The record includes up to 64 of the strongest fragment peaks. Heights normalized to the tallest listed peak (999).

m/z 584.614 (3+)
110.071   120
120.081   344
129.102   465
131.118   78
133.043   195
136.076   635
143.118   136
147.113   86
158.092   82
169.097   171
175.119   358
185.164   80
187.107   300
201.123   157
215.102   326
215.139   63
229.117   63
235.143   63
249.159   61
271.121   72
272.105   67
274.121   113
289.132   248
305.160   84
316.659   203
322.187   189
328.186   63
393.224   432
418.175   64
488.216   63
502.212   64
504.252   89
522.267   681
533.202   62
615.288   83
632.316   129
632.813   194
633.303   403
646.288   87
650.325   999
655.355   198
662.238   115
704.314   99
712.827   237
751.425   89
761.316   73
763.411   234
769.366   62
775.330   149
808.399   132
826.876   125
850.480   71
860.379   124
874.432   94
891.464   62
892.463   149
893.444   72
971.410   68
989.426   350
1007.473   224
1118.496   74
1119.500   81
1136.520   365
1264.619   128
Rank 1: VDIC(cam)KEDEIQEAFR (confident)
Chemical formula: C74H118N20O27S
Monoisotopic mass: 1750.8196 Da
Matched intensity: 72%
Cleavages seen: 13 of 13
Organism: Tenebrio molitor
Order not shown by the fragments: none
Assignments:
110.071   120 (none)
120.081   344 (immonium F)
129.102   465 (none)
131.118   78 (none)
133.043   195 (immonium C(cam))
136.076   635 (none)
143.118   136 (none)
147.113   86 (none)
158.092   82 (y1-NH3)
169.097   171 (none)
175.119   358 (y1)
185.164   80 (none)
187.107   300 (a2)
201.123   157 (int. DI-CO)
215.102   326 (b2)
215.139   63 (none)
229.117   63 (int. DI)
235.143   63 (none)
249.159   61 (none)
271.121   72 (none)
272.105   67 (none)
274.121   113 (int. IC(cam))
289.132   248 (int. C(cam)K)
305.160   84 (y2-NH3)
316.659   203 (y5-H2O 2+)
322.187   189 (y2)
328.186   63 (b3)
393.224   432 (y3)
418.175   64 (int. C(cam)KE)
488.216   63 (b4)
502.212   64 (int. KEDE)
504.252   89 (y4-H2O)
522.267   681 (y4)
533.202   62 (int. C(cam)KED)
615.288   83 (none)
632.316   129 (y5-H2O)
632.813   194 (y10 2+)
633.303   403 (y5-NH3)
646.288   87 (none)
650.325   999 (y5)
655.355   198 (none)
662.238   115 (none)
704.314   99 (y11-NH3 2+)
712.827   237 (y11 2+)
751.425   89 (none)
761.316   73 (none)
763.411   234 (y6)
769.366   62 (y12 2+)
775.330   149 (none)
808.399   132 (none)
826.876   125 (y13 2+)
850.480   71 (none)
860.379   124 (b7)
874.432   94 (y7-H2O)
891.464   62 (none)
892.463   149 (y7)
893.444   72 (none)
971.410   68 (b8-H2O)
989.426   350 (b8)
1007.473   224 (y8)
1118.496   74 (y9-H2O)
1119.500   81 (y9-NH3)
1136.520   365 (y9)
1264.619   128 (y10)

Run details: Sample species: Tenebrio molitor. Conditions of this sample: material: ovary; time: 1 days post-eclosion. Digestion of the proteins employed trypsin. The mass spectrometer used was Q Exactive HF, with HCD as the fragmentation method.